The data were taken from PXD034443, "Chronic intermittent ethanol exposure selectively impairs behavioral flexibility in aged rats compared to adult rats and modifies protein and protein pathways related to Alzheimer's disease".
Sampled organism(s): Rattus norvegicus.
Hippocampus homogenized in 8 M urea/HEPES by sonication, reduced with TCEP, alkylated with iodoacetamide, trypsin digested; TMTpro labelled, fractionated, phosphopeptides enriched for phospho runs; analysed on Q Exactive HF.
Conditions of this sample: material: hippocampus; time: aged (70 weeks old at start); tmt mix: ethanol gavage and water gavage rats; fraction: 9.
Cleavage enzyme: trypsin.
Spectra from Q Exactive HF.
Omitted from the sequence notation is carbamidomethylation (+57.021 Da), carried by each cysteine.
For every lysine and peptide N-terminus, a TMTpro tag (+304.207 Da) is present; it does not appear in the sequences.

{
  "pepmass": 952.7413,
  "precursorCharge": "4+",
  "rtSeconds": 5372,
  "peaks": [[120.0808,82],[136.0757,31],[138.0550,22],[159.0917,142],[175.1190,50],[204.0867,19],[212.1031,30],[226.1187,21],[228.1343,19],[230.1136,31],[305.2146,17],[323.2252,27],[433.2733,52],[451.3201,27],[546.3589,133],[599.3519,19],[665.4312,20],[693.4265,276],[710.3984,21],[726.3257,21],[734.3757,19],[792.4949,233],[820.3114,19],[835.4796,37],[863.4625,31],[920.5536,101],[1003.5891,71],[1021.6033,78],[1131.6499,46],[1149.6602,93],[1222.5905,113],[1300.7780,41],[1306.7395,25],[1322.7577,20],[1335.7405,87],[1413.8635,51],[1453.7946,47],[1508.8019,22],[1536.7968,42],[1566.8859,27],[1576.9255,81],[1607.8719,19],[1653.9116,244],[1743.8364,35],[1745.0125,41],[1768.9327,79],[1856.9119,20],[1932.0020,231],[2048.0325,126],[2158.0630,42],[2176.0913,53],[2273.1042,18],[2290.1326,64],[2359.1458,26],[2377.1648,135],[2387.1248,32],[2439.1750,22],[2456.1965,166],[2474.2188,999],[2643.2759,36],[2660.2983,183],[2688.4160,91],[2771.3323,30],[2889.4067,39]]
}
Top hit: QLFVQTQWPSNQDYDSIMAQTGLPRPEVVR
Estimated probability: 0.99
Lower-ranked matches: -
Modified residues: only the fixed ones; Elemental formula: C163[13C]7H264N44[15N]2O51S; Calculated mass: 3806.9375 Da; Precursor error: -0.4 ppm; Explained intensity: 50%; Backbone bonds with an ion: 16 of 29; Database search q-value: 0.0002; Source protein: Zinc fingers and homeoboxes protein 3 (Zhx3, Q80Z36); Measured neutral mass: 3806.936 Da; Order taken from the database: P9-D13, A19-R25, P26-V29
Fragment annotation: imm. F = 120.0808; imm. Y = 136.0757; imm. W = 159.0917; y(1) = 175.1190; int. QT-H2O = 212.1031; int. VQ = 228.1343; int. QT = 230.1136; tag ion = 305.2146; b(1) = 433.2733; b(2) = 546.3589; y(5) = 599.3519; a(3) = 665.4312; b(3) = 693.4265; b(4) = 792.4949; y(7)-NH3 = 835.4796; b(5) = 920.5536; b(6)-H2O = 1003.5891; b(6) = 1021.6033; b(7)-H2O = 1131.6499; b(7) = 1149.6602; y(12) = 1322.7577; b(8) = 1335.7405; y(13) = 1453.7946; y(14) = 1566.8859; y(15) = 1653.9116; y(16) = 1768.9327; y(17) = 1932.0020; y(19)-NH3 = 2158.0630; y(21)-NH3 = 2359.1458; y(22)-NH3 = 2456.1965